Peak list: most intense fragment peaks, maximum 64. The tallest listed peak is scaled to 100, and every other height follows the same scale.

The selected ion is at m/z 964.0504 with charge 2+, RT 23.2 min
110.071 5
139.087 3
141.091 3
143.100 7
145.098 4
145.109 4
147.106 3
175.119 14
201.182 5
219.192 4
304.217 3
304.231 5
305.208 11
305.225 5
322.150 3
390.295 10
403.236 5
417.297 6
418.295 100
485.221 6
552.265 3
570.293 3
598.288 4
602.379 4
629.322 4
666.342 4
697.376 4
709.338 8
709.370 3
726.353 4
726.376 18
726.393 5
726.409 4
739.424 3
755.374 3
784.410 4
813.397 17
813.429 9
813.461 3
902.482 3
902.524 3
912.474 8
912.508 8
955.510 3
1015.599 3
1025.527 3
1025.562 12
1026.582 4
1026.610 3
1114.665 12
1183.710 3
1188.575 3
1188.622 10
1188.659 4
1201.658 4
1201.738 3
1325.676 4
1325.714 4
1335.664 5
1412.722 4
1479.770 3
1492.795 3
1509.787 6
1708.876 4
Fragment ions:
175.12,y1
403.24,y3
629.32,y5
726.38,y6
813.40,y7
912.47,y8
1025.56,y9
1188.62,y10
1325.68,y11
1412.72,y12
1509.79,y13
755.37,y13++
418.30,b1
602.38,b3
1015.60,b6
1114.67,b7
709.34,y6-NH3
390.30,a1
955.51,precursor-NH3++
322.15,PSH internal
552.27,PPEID internal
110.07,immonium H
First choice: [iTRAQ8plex]-LPSHYLVSPPEIDR
P(correct): 0.99
Could also be: -
Chemical formula: C81[13C]7H139N22[15N]O25
Monoisotopic mass: 1926.0518 Da
Error: +17.9 ppm
Share of listed intensity explained: 59%
Bond coverage: 11 of 13
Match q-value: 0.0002
Precursor neutral mass: 1926.086 Da
Residues the ladder does not order: P10-E11, I12-D13

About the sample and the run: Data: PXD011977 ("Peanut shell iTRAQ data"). The sample was prepared from Arachis hypogaea. Conditions of this sample: run type: fraction series; material: shell; extract: high-pH reversed-phase peptide fraction; itraq channels: mixed treatment conditions. The proteins were cleaved with trypsin. The peptides were measured on TripleTOF 5600.